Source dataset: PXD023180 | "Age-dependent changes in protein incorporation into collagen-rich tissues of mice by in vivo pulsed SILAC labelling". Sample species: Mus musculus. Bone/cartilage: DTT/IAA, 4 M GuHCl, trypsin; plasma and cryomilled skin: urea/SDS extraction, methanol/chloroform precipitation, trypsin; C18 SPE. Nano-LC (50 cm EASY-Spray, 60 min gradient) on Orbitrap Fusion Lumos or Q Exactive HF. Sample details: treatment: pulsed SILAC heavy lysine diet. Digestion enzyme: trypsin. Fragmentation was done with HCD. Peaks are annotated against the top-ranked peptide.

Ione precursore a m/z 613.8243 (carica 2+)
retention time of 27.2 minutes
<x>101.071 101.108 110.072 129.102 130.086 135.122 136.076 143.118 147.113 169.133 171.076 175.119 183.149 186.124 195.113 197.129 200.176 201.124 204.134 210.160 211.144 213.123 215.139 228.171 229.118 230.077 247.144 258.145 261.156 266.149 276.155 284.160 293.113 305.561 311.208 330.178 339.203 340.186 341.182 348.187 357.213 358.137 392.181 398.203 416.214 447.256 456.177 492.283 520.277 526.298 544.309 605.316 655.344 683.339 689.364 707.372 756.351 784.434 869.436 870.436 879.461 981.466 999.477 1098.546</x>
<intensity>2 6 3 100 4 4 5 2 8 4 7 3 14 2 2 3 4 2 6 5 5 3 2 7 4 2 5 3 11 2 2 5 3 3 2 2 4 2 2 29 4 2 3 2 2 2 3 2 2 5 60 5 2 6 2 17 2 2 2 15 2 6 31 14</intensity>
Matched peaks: {"101.11": "a1", "129.10": "y1-H2O", "130.09": "y1-NH3", "136.08": "Imm-Y", "147.11": "y1", "169.13": "int. PV-CO", "186.12": "y2-H2O", "197.13": "int. PV", "200.18": "a2", "201.12": "int. VE-CO", "204.13": "y2", "210.16": "b2-H2O", "211.14": "b2-NH3", "228.17": "b2", "229.12": "int. VE", "261.16": "y3", "266.15": "int. PVS-H2O", "284.16": "int. PVS", "293.11": "int. EY", "330.18": "y4-H2O", "339.20": "b3-H2O", "340.19": "b3-NH3", "341.18": "int. PVSG", "348.19": "y4", "357.21": "b3", "392.18": "int. VEY", "398.20": "int. PVSGG", "447.26": "y5", "456.18": "int. EYY", "492.28": "a4", "520.28": "b4", "526.30": "y6-H2O", "544.31": "y6", "605.32": "parent-NH3 2+", "655.34": "a5", "683.34": "b5", "689.36": "y7-H2O", "707.37": "y7", "870.44": "y8", "879.46": "b7", "981.47": "y9-H2O", "999.48": "y9", "1098.55": "y10"}
ID: KVEYYPVSGGK [99%]
Modified residues: none; Molecular formula: C57H87N13O17; Precursor mass error: -0.2 ppm; Bonds covered: 10 of 10; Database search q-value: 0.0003; Source protein: Collagen alpha-1(XII) chain (Col12a1, Q60847); Protein positions: 1416-1426; Protein's organism: Mus musculus; Residues whose order the peaks leave open: none